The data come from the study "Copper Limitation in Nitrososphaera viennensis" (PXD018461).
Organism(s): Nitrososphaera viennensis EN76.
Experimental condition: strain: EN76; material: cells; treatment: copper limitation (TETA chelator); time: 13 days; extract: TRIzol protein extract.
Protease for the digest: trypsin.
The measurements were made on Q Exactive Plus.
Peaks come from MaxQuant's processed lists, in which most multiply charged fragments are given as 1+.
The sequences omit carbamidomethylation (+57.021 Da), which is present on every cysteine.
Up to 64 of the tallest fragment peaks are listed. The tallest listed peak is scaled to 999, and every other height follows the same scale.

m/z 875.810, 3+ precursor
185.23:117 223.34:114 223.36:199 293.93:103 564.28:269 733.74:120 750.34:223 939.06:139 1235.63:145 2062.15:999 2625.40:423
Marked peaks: 564.28 b5, 750.34 b7, 1235.63 b12, 2062.15 y20, 2625.40 precursor
First choice: [Gln->pyro-Glu]-QTTIHGEASTLLPFIYAALAAAARR - 0.60
Precursor neutral mass: 2624.408 Da